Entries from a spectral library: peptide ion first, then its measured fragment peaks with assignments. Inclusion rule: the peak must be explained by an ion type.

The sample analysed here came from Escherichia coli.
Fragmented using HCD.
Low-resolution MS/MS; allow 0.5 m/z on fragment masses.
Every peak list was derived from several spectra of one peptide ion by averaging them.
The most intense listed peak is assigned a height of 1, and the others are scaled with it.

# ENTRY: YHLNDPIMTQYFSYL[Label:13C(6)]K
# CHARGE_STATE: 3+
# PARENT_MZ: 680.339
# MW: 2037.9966
266.21 <0.25> y2
301.17 <0.34> b2
429.31 <0.25> y3
516.40 <0.31> y4
528.44 <0.35> y8++
543.44 <0.17> b9++
626.23 <0.26> y15+++ or b5-NH3
643.28 <1.00> b5
644.35 <0.26> b5 13C
663.30 <0.26> y5
674.46 <0.19> prec-H2O+++
740.39 <0.43> b6
826.48 <0.90> y6
827.42 <0.34> y6 13C
853.49 <0.66> b7
854.42 <0.41> b7 13C
937.54 <0.26> y7-NH3
954.46 <0.25> y7
984.49 <0.29> b8
1055.51 <0.55> y8
1056.51 <0.44> y8 13C
1168.64 <0.21> y9-H2O
1186.64 <0.48> y9
1187.72 <0.24> y9 13C
Match probability: 0.99

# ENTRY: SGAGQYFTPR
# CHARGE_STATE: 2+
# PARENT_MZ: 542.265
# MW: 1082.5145
136.09 <0.04> immonium Y
144.92 <0.36> b2
175.01 <0.07> y1
198.09 <0.04> b3-H2O
216.04 <0.18> b3
255.02 <0.11> b4-H2O
272.17 <0.27> y2
273.11 <0.10> b4
356.21 <0.06> y3-NH3
373.20 <0.22> y3
374.32 <0.03> y3 13C
383.26 <0.05> b5-H2O
397.27 <0.13> y6-H2O++
401.23 <0.06> b5
520.31 <0.49> y4
521.20 <0.07> y4 13C
533.31 <0.09> prec-H2O++
564.33 <0.02> b6
665.39 <0.03> y5-H2O
683.38 <1.00> y5
684.42 <0.11> y5 13C
811.43 <0.26> y6
851.40 <0.13> y7-NH3
868.39 <0.67> y7
869.42 <0.12> y7 13C
939.52 <0.13> y8
996.45 <0.03> y9
Match probability: 0.99